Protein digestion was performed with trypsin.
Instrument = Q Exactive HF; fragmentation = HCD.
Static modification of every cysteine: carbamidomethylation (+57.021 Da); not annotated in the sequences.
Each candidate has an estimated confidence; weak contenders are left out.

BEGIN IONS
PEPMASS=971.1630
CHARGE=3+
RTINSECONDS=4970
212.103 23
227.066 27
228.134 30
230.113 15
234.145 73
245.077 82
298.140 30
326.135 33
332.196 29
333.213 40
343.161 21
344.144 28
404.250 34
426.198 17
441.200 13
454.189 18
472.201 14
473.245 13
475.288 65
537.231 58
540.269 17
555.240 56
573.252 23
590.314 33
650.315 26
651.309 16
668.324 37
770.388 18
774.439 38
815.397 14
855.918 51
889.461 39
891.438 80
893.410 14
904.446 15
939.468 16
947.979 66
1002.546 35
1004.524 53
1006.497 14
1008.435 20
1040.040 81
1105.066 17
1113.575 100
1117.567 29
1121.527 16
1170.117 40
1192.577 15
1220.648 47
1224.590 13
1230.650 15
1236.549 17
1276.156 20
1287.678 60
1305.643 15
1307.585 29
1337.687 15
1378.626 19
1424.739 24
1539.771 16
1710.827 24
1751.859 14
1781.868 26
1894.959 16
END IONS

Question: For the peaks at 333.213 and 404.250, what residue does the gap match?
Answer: Here the gap is 71.037, a match for alanine (A) with its residue mass of 71.037.

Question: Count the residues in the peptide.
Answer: Number of residues: 28.

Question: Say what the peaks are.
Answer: 212.103 int QT-H2O | 227.066 b2-H2O | 228.134 int VQ | 230.113 int QT | 234.145 y2 | 245.077 b2 | 326.135 b3-H2O | 332.196 int LFA | 333.213 y3 | 343.161 int DVQ | 344.144 b3 | 404.250 y4 | 454.189 b4-H2O | 472.201 b4 | 475.288 y5 | 555.240 b5-H2O | 573.252 b5 | 590.314 y6 | 668.324 b6-H2O | 774.439 y8 | 815.397 b7-H2O | 855.918 y17²⁺ | 889.461 y9 | 891.438 y18²⁺ | 904.446 b8 | 939.468 y19-NH3²⁺ | 947.979 y19²⁺ | 1002.546 y10 | 1004.524 y20²⁺ | 1040.040 y21²⁺ | 1105.066 y22-NH3²⁺ | 1113.575 y22²⁺ | 1117.567 y11 | 1170.117 y23²⁺ | 1220.648 y24²⁺ | 1230.650 y12 | 1276.156 y25-NH3²⁺ | 1287.678 y13 | 1424.739 y14 | 1710.827 y17 | 1781.868 y18 | 1894.959 y19

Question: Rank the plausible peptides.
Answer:
1) EDVQTLFALLAGDNHGLDIDALDAAVSK 0.99

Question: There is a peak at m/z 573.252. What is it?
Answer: The signal at m/z 573.252 corresponds to b5, namely the first 5 residues (EDVQT), charge 1+.